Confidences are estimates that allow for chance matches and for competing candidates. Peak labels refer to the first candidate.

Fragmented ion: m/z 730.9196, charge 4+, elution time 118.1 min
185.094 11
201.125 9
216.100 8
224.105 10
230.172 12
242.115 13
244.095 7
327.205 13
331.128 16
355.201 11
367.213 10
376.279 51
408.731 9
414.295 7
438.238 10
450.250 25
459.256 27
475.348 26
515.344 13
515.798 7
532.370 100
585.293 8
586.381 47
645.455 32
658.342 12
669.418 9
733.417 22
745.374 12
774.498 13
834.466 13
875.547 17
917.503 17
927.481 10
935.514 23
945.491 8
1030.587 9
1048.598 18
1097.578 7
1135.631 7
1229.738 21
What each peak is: int(PS) at 185.094 | int(LS) at 201.125 | int(SQ) at 216.100 | int(PSG-18) at 224.105 | whole tag at 230.172 | int(PSG) at 242.115 | int(QD) at 244.095 | int(SQD) at 331.128 | int(IPSG) at 355.201 | y(1) at 376.279 | b(2) at 414.295 | y(2) at 475.348 | b(3) at 515.344 | y(3) at 532.370 | int(PSGLTE) at 585.293 | b(4) at 586.381 | y(4) at 645.455 | b(5)-64 at 669.418 | b(5) at 733.417 | y(5) at 774.498 | b(6) at 834.466 | y(6) at 875.547 | b(7)-18 at 917.503 | b(7) at 935.514 | b(8)-18 at 1030.587 | b(8) at 1048.598 | b(9) at 1135.631 | y(10) at 1229.738
Interpretation: [TMT6plex]-ALTAM[Oxidation]TTLSQDISIPSGLTELGVK[TMT6plex]
Reliability: 99%
Molecular formula: C122[13C]8H224N28[15N]2O42S
Backbone bonds with an ion: 15 of 23
Measured neutral mass: 2919.649 Da
Residues the ladder does not order: A1-L2, Q10-I14, P15-L18

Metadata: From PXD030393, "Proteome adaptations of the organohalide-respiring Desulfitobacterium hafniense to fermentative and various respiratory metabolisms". Derived from Desulfitobacterium hafniense DCB-2. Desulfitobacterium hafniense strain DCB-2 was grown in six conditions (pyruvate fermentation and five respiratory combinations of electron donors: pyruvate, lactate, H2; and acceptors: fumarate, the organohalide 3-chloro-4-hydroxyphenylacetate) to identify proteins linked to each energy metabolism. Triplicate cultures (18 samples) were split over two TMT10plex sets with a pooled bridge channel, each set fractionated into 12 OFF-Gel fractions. The sample: strain: DCB-2; material: cells; extract: OFF-Gel peptide fraction; fraction: 02. Proteolysis: trypsin. Mass spectrometer: Orbitrap Fusion Lumos. Fragmentation method: HCD.